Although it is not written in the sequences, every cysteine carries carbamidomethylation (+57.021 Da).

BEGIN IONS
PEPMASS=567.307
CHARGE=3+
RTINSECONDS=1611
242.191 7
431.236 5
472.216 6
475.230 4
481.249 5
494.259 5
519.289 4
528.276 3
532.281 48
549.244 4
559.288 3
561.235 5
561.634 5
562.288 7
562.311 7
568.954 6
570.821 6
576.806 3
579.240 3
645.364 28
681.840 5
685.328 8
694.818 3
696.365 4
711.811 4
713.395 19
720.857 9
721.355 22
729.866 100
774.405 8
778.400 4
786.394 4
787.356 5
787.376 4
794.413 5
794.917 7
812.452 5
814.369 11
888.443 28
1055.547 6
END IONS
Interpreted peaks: y_3 431.236 | y_4 532.281 | y_5 645.364 | y_6 774.405 | y_7 888.443 | y_8 2+ 494.259 | y_12 2+ 729.866 | b_6 713.395 | b_7 812.452 | b_9 1055.547 | b_9 2+ 528.276 | y_12-H2O 2+ 720.857 | y_12-NH3 2+ 721.355 | b_6-NH3 696.365 | precursor-NH3 3+ 561.634 | int(PPYN) 472.216 | int(PPYNVN) 685.328
Best hit: IKPPYNVNELTQQR
Conf.: 99%
Modifications: none
Molecular formula: C75H122N22O23
Calculated monoisotopic mass: 1698.9053 Da
Intensity explained: 72%
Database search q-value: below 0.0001
Protein: Histidinol-phosphate aminotransferase (hisC, A0A444VYP8)
Residues the ladder does not order: I1-K2, P3-N6, Q12-R14

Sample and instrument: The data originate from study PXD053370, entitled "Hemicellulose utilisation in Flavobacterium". In terms of species, the sample is from Flavobacterium sp. F52. The sample: material: whole cells; medium: minimal A medium with glucose. Peptides were generated by digestion with trypsin. For these measurements the instrument was Orbitrap Fusion.